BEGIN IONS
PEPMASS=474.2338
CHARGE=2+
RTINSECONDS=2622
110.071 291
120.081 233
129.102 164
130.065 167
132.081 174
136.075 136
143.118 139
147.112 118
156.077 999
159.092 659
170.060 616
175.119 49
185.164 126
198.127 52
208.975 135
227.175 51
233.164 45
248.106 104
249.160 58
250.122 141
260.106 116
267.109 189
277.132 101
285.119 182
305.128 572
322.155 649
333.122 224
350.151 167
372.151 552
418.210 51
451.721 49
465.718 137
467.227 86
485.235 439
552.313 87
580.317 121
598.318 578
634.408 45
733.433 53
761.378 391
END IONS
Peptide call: WYLLSEH (99%)
Modified residues: none | Elemental formula: C46H62N10O12 | Calculated monoisotopic mass: 946.4549 Da | Intensity explained: 60% | Residues the ladder does not order: none
Peaks accounted for: {"156.077": "y1", "159.092": "immonium W", "322.155": "a2", "598.318": "y5", "372.151": "y3", "485.235": "y4", "761.378": "y6", "110.071": "immonium H", "267.109": "y2-H2O", "285.119": "y2", "350.151": "b2", "465.718": "precursor-NH3++", "136.075": "immonium Y", "467.227": "y4-H2O", "227.175": "int LL"}

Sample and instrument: Sample from Homo sapiens. The technique used to fragment the peptides was HCD.